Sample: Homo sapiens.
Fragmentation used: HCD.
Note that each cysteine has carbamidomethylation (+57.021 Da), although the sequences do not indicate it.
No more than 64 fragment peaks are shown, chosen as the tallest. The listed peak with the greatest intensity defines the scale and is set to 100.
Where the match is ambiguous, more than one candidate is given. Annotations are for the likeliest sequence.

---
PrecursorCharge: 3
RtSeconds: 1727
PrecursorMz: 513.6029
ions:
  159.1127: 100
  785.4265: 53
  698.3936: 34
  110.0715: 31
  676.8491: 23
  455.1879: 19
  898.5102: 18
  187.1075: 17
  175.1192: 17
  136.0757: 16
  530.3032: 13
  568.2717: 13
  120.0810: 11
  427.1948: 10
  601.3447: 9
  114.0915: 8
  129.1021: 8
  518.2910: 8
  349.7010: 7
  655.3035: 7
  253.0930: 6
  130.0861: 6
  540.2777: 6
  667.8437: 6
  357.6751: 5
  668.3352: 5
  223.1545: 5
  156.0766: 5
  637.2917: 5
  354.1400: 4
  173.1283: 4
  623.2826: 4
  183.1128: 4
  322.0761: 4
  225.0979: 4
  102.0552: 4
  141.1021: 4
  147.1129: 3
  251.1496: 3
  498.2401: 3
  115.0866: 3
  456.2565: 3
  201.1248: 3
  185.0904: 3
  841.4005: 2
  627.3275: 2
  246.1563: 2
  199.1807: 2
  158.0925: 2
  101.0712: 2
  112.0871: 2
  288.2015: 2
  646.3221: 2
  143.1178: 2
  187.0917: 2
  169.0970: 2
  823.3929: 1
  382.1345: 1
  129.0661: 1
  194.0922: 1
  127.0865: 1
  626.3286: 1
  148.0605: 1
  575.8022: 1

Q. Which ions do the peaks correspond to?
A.
175.1192: y1+ +R
246.1563: y2+ +A
530.3032: y5+ +GNI
601.3447: y6+ +A
698.3936: y7+ +P
349.7010: y7++
785.4265: y8+ +S
898.5102: y9+ +I
518.2910: y10++ +H
575.8022: y11++ +D
626.3286: y12++ +T
676.8491: y13++ +T
187.1075: b2+ +SV
841.4005: b8+
158.0925: y1-NH3+
456.2565: y4-NH3+
667.8437: y13-H2O++
668.3352: y13-NH3++
169.0970: b2-H2O+
623.2826: b6-H2O+
823.3929: b8-H2O+
159.1127: a2+
101.0712: int AG-CO
129.0661: int AG
173.1283: int VT-CO
183.1128: int VT-H2O
185.0904: int SP
201.1248: int VT
223.1545: int HI-CO
225.0979: int DH-CO
251.1496: int HI
253.0930: int DH
354.1400: int TDH
455.1879: int TTDH
110.0715: immonium H
112.0871: immonium R-NH3

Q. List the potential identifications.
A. {"SVTTDHISPAGNIAR": "secure, 99%"}